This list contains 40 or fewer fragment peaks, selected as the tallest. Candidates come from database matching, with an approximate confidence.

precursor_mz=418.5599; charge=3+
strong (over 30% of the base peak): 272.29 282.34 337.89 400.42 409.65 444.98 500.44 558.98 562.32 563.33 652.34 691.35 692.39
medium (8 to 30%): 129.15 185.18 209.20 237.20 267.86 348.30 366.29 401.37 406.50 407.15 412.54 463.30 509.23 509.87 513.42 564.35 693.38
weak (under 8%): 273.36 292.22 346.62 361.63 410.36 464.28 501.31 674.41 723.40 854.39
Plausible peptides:
#1 HVEPVEYKPR 99%
Modifications: none | Chemical formula: C57H88N16O16 | Calculated monoisotopic mass: 1252.6564 Da | Error: +1.2 ppm | Explained intensity: 52% | Backbone bonds with an ion: 8 of 9 | Residues the ladder does not order: P9-R10
What each peak is: 563.33 is y4 | 444.98 is y7 2+ | 272.29 is y2 | 558.98 is y9 2+ | 691.35 is b6 | 562.32 is b5 | 400.42 is y3 | 463.30 is b4 | 366.29 is b3 | 237.20 is b2 | 509.23 is y8 2+ | 564.35 is y4 13C | 412.54 is parent-H2O 3+ | 209.20 is a2 | 348.30 is b3-H2O | 401.37 is y3 13C | 464.28 is b4 13C | 854.39 is b7 | 674.41 is y5-H2O

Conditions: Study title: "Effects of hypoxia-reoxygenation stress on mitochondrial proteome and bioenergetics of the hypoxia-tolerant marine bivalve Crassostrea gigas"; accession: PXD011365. Sample from Magallana gigas. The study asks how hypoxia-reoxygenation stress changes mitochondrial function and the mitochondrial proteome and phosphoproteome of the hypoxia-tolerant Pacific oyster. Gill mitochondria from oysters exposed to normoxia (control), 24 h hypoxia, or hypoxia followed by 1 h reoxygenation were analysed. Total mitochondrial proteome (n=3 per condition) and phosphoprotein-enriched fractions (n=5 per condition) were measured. Recorded for this sample: material: gill mitochondria; extract: phosphoprotein-enriched mitochondrial proteins. Proteins were digested with trypsin. Fragment tolerance: 0.5 m/z.